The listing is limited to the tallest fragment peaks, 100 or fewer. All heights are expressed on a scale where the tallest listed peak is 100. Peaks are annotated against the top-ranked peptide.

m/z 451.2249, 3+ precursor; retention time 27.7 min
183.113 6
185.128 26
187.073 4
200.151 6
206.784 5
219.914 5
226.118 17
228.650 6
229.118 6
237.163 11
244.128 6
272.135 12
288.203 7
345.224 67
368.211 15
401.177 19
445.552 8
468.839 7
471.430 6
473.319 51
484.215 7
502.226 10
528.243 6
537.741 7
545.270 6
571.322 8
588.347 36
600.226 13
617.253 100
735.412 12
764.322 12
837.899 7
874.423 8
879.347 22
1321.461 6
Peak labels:
m/z 288.203: y2
m/z 345.224: y3
m/z 473.319: y4
m/z 237.163: y4++
m/z 588.347: y5
m/z 735.412: y6
m/z 368.211: y6++
m/z 272.135: b2
m/z 401.177: b3
m/z 502.226: b4
m/z 617.253: b5
m/z 764.322: b6
m/z 879.347: b7
m/z 228.650: y4-NH3++
m/z 571.322: y5-NH3
m/z 484.215: b4-H2O
m/z 600.226: b5-NH3
m/z 445.552: prec-NH3+++
m/z 244.128: int(DK)
Match: RDETDFDKGIR
Chance of being right: 99%
Alternatives: none found
Modifications: none | Elemental formula: C56H90N18O21 | Theoretical neutral mass: 1350.6528 Da | Matched intensity: 77% | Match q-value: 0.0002 | Protein match: Magnesium-transporting ATPase, P-type 1 (mgt, Q8KEQ5) | Residues: 258-268 | Measured neutral mass: 1350.653 Da | Stretches of unproven order: R1-D2, I10-R11

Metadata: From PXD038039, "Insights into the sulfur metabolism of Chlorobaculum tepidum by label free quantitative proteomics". Sample organism: Chlorobaculum tepidum TLS. Experimental condition: material: extracellular sulfur globules; time: 20 hours post incubation. Digested with trypsin. Fragmentation technique: HCD.